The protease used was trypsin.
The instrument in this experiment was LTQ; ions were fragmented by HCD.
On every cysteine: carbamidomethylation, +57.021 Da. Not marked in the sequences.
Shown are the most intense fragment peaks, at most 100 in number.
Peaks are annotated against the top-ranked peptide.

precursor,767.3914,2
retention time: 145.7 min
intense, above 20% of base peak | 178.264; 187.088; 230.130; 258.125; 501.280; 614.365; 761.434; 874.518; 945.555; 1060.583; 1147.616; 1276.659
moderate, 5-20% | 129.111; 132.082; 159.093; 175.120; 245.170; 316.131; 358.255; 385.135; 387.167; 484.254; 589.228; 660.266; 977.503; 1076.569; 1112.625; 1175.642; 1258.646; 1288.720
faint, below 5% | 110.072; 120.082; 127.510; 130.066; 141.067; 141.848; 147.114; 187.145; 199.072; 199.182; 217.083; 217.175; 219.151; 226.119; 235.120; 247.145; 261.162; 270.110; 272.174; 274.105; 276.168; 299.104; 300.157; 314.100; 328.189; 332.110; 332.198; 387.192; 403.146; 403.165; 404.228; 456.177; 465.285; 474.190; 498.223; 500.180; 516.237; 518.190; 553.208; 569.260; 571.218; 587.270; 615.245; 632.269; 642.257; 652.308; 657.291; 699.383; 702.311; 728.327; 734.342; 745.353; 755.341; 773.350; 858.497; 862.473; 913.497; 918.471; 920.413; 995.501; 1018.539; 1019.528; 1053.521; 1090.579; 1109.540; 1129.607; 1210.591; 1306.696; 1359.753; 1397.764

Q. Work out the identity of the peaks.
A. y1 (175.120), y2 (276.168), y3 (404.228), y4 (501.280), y5 (614.365), y6 (761.434), y7 (874.518), y8 (945.555), y9 (1060.583), y10 (1147.616), y11 (1276.659), b2 (258.125), b3 (387.167), b5 (589.228), b6 (660.266), b7 (773.350), b8 (920.413), y4-NH3 (484.254), y10-H2O (1129.607), y11-H2O (1258.646), b5-H2O (571.218), b6-H2O (642.257), b7-H2O (755.341), a2 (230.130), a6 (632.269), a7 (745.353), internal ES-H2O (199.072), internal ES (217.083), internal PQ (226.119), internal LF (261.162), internal SDA (274.105), internal DAL (300.157), internal ESD-H2O (314.100), internal WE (316.131), internal ESD (332.110), internal ALF (332.198), internal SDAL (387.192), internal ESDA (403.146), internal WES (403.165), internal WESD (518.190), imm. F (120.082), imm. W (159.093)

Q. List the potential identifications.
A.
1. AWESDALFLPQTR (confidence 99%)

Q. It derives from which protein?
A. Exodeoxyribonuclease III protein (xthA2, Q2K978), residues 166 to 178.

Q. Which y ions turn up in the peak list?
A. y1, y2, y3, y4, y5, y6, y7, y8, y9, y10 and y11.

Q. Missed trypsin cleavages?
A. No, none.

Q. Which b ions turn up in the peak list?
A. b2, b3, b5, b6, b7 and b8.